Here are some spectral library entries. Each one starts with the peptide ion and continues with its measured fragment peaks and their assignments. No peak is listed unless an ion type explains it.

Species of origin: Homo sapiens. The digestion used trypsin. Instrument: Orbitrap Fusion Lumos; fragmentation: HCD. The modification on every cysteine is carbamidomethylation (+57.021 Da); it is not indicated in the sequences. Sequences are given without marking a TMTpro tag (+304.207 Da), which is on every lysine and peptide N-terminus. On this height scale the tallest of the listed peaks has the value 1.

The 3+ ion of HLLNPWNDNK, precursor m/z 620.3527
MZ 159.092 INT 0.128 W immonium; MZ 221.640 INT 0.186 b1++; MZ 256.144 INT 0.363 internal-PW-CO; MZ 278.182 INT 0.300 b2++; MZ 284.139 INT 0.247 internal-PW;
MZ 305.214 INT 0.202 tag ion; MZ 334.724 INT 0.197 b3++; MZ 382.741 INT 0.068 b4-H2O++; MZ 391.746 INT 0.891 b4++; MZ 398.182 INT 0.140 internal-NPW;
MZ 414.279 INT 0.138 a1+; MZ 440.273 INT 0.446 b5++; MZ 442.274 INT 1.000 b1+; MZ 451.321 INT 0.383 y1+; MZ 513.210 INT 0.096 internal-PWND;
MZ 524.800 INT 0.050 b6-NH3++; MZ 527.363 INT 0.077 a2+; MZ 530.774 INT 0.103 y6-NH3++; MZ 539.287 INT 0.156 y6++; MZ 548.338 INT 0.055 y2-NH3+;
MZ 555.358 INT 0.641 b2+; MZ 565.364 INT 0.452 y2+; MZ 614.678 INT 0.037 parent-NH3+++; MZ 640.448 INT 0.057 a3+; MZ 668.443 INT 0.392 b3+;
MZ 680.391 INT 0.393 y3+; MZ 754.491 INT 0.094 a4+; MZ 776.422 INT 0.051 y4-H2O+; MZ 777.408 INT 0.153 y4-NH3+; MZ 782.486 INT 0.827 b4+;
MZ 794.434 INT 0.838 y4+; MZ 963.487 INT 0.075 y5-NH3+; MZ 980.514 INT 0.148 y5+; MZ 1060.540 INT 0.056 y6-NH3+; MZ 1077.567 INT 0.110 y6+
Posterior probability: 0.99

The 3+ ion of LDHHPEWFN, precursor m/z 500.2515
MZ 110.072 INT 0.594 H immonium; MZ 120.081 INT 0.883 F immonium; MZ 159.092 INT 0.322 W immonium; MZ 199.108 INT 0.106 internal-PE-CO; MZ 227.103 INT 0.384 internal-PE;
MZ 235.119 INT 0.092 internal-HP; MZ 263.103 INT 0.096 y2-NH3+; MZ 275.125 INT 0.155 internal-HH; MZ 280.129 INT 0.084 y2+; MZ 305.215 INT 0.052 tag ion;
MZ 346.151 INT 0.062 internal-HPE-H2O; MZ 364.162 INT 0.059 internal-HPE; MZ 395.221 INT 0.075 b4-H2O++; MZ 404.226 INT 0.486 b4++; MZ 413.182 INT 0.212 internal-PEW;
MZ 418.299 INT 0.095 b1+; MZ 452.752 INT 0.074 b5++; MZ 508.268 INT 0.064 b6-H2O++; MZ 517.274 INT 0.601 b6++; MZ 533.326 INT 0.648 b2+;
MZ 560.251 INT 0.054 internal-PEWF; MZ 610.313 INT 0.091 b7++; MZ 642.390 INT 0.167 a3+; MZ 652.375 INT 0.059 b3-H2O+; MZ 670.385 INT 1.000 b3+;
MZ 779.449 INT 0.258 a4+; MZ 807.444 INT 0.402 b4+
Posterior probability: 0.99

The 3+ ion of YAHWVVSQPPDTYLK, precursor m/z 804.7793
MZ 110.072 INT 0.108 H immonium; MZ 159.092 INT 0.543 W immonium; MZ 213.087 INT 0.052 internal-PD; MZ 258.160 INT 0.042 internal-WV-CO; MZ 286.155 INT 0.059 internal-WV;
MZ 296.124 INT 0.057 internal-PDT-H2O; MZ 305.215 INT 0.044 tag ion; MZ 310.140 INT 0.083 internal-PPD; MZ 314.135 INT 0.077 internal-PDT; MZ 338.691 INT 0.603 b3++;
MZ 411.188 INT 0.049 internal-PPDT; MZ 431.730 INT 1.000 b4++; MZ 451.321 INT 0.435 y1+; MZ 468.278 INT 0.115 b1+; MZ 481.265 INT 0.636 b5++;
MZ 520.802 INT 0.077 y6++; MZ 530.799 INT 0.276 b6++; MZ 539.315 INT 0.331 b2+; MZ 560.322 INT 0.051 y7-H2O++; MZ 564.404 INT 0.345 y2+;
MZ 565.310 INT 0.210 b7-H2O++; MZ 569.328 INT 0.786 y7++; MZ 574.251 INT 0.054 internal-PPDTY; MZ 574.317 INT 0.075 b7++; MZ 629.340 INT 0.048 b8-H2O++;
MZ 629.840 INT 0.065 b8-H2O++ iso1; MZ 638.343 INT 0.064 b8++; MZ 648.379 INT 0.123 a3+; MZ 676.374 INT 0.945 b3+; MZ 727.468 INT 0.176 y3+;
MZ 828.515 INT 0.220 y4+; MZ 834.456 INT 0.072 a4+; MZ 862.453 INT 0.230 b4+; MZ 943.541 INT 0.094 y5+; MZ 961.522 INT 0.227 b5+;
MZ 1040.594 INT 0.335 y6+; MZ 1060.589 INT 0.176 b6+; MZ 1129.610 INT 0.092 b7-H2O+; MZ 1137.647 INT 0.831 y7+; MZ 1147.625 INT 0.059 b7+;
MZ 1247.684 INT 0.045 a8+; MZ 1248.685 INT 0.064 y8-NH3+; MZ 1257.667 INT 0.082 b8-H2O+; MZ 1258.674 INT 0.094 b8-H2O+ iso1; MZ 1275.678 INT 0.064 b8+;
MZ 1276.684 INT 0.074 b8+ iso1
Posterior probability: 0.99

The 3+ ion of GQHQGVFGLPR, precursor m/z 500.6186
MZ 110.071 INT 0.667 H immonium; MZ 120.081 INT 0.081 F immonium; MZ 158.092 INT 0.033 y1-NH3+; MZ 175.119 INT 0.082 y1+; MZ 186.087 INT 0.039 internal-QG;
MZ 255.145 INT 0.368 y2-NH3+; MZ 266.125 INT 0.055 internal-QH; MZ 272.172 INT 0.175 y2+; MZ 285.156 INT 0.030 internal-QGV; MZ 304.166 INT 0.025 internal-GVF;
MZ 305.175 INT 0.032 b3-H2O++; MZ 305.667 INT 0.037 b3-NH3++; MZ 314.181 INT 0.253 b3++; MZ 361.187 INT 0.047 internal-GVFG; MZ 362.236 INT 0.183 b1+;
MZ 368.229 INT 0.032 y3-NH3+; MZ 369.697 INT 0.026 b4-NH3++; MZ 378.210 INT 0.291 b4++; MZ 385.256 INT 0.033 y3+; MZ 397.716 INT 0.026 b5-H2O++;
MZ 398.208 INT 0.063 b5-NH3++; MZ 406.721 INT 0.355 b5++; MZ 442.277 INT 0.244 y4+; MZ 456.255 INT 0.076 b6++; MZ 462.300 INT 0.183 a2+;
MZ 490.295 INT 1.000 b2+; MZ 494.943 INT 0.110 parent-NH3+++; MZ 505.780 INT 0.053 y9++; MZ 549.787 INT 0.031 b8-NH3++; MZ 558.300 INT 0.047 b8++;
MZ 572.320 INT 0.024 y5-NH3+; MZ 589.346 INT 0.513 y5+; MZ 599.359 INT 0.152 a3+; MZ 627.354 INT 0.323 b3+; MZ 688.414 INT 0.174 y6+;
MZ 745.436 INT 0.998 y7+; MZ 856.468 INT 0.211 y8-NH3+; MZ 873.494 INT 0.385 y8+; MZ 1010.552 INT 0.063 y9+
Posterior probability: 0.99